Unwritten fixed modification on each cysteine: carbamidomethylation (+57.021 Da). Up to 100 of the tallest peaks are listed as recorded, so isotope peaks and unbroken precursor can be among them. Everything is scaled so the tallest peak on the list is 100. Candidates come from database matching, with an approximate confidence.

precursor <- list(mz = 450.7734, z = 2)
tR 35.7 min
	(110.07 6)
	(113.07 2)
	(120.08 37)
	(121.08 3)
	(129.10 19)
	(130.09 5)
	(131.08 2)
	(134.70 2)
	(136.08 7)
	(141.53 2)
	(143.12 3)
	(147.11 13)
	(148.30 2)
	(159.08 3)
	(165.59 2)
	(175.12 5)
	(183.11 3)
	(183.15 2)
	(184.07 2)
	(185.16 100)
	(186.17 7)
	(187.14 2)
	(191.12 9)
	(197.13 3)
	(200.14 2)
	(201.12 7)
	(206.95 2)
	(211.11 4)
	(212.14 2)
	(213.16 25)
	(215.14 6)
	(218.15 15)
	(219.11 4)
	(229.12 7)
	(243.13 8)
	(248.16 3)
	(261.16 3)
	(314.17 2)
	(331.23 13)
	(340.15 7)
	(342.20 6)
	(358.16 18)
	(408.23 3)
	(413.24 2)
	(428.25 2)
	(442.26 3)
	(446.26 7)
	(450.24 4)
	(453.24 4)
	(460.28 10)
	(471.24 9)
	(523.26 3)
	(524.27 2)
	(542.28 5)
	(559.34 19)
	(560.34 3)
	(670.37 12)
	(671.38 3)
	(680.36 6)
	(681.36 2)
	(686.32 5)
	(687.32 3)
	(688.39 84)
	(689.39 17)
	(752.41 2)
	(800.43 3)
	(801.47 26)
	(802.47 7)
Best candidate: VIEVELAK
Confidence in the match: 99%
Modifications: none
Backbone bonds with an ion: 7 of 7
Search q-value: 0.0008
Measured neutral mass: 899.532 Da
Residues the ladder does not order: none
Explained peaks:
129.10 y1-H2O
130.09 y1-NH3
147.11 y1
185.16 a2
186.17 a2 13C
200.14 y2-H2O
201.12 y2-NH3
211.11 internal-EV-H2O
213.16 b2
215.14 internal-IE-CO
218.15 y2
229.12 internal-EV
243.13 internal-IE
314.17 internal-ELA
331.23 y3
340.15 internal-EVE-H2O
342.20 b3
358.16 internal-EVE
413.24 internal-VELA
442.26 prec-NH3 2+
460.28 y4
471.24 internal-IEVE
559.34 y5
560.34 y5 13C
670.37 y6-H2O
671.38 y6-H2O 13C
688.39 y6
689.39 y6 13C
801.47 y7
802.47 y7 13C

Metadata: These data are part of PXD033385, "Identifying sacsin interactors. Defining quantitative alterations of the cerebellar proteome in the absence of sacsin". Species listed for the study: Homo sapiens and Mus musculus. The sample: strain: C57BL/6; material: cerebellum; genotype: Sacs knockout; extract: whole tissue lysate (8 M urea); method: Orbitrap Exploris 480. The peptides result from digestion with trypsin. Fragmentation was carried out by HCD.